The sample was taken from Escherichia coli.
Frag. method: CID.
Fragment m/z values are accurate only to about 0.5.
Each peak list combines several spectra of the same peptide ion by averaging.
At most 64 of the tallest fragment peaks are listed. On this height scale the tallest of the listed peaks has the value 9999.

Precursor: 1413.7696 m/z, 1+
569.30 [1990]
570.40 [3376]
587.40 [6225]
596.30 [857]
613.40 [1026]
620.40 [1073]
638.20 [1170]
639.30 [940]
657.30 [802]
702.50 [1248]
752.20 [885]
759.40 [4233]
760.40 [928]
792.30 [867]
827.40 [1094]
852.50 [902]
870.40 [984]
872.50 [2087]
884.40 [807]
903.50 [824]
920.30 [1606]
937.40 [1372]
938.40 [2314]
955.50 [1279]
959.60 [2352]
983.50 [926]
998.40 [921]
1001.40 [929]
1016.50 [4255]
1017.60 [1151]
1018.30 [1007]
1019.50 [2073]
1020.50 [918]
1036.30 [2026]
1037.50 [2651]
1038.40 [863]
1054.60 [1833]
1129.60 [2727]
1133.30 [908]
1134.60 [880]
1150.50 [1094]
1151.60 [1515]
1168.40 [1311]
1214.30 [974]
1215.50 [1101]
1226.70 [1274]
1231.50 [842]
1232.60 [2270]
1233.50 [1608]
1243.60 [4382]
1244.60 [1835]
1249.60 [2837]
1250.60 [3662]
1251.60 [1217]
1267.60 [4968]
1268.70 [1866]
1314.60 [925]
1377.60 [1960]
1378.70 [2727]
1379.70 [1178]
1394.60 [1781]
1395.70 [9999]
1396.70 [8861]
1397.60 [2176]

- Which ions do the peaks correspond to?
  y5 = 587.40 | y7 = 759.40 | y8 = 872.50 | y9 = 959.60 | y10 = 1016.50 | y11 = 1129.60 | y12 = 1243.60 | b9 = 827.40 | b10 = 955.50 | b11 = 1054.60 | b13 = 1267.60 | y5-H2O = 569.30 | y5-NH3 = 570.40 | b10-H2O = 937.40 | b12-H2O = 1150.50 | b13-H2O = 1249.60 | b13-NH3 = 1250.60 | precursor-H2O = 1395.70 | y7 iso1 = 760.40 | y10 iso1 = 1017.60 | y12 iso1 = 1244.60 | b13-NH3 iso1 = 1251.60 | b13 iso1 = 1268.70

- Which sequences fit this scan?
  VANLGSLGDQVNVK
Posterior probability: 0.99
Also possible: nothing close

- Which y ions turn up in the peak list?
  y5, y7, y8, y9, y10, y11 and y12.

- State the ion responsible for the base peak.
  The peak at m/z 1395.70 is precursor-H2O: the whole peptide after loss of water.

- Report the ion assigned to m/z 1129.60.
  The ion y11 accounts for m/z 1129.60: the last 11 residues (LGSLGDQVNVK), charge 1+.

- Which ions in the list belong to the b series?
  b9, b10, b11 and b13.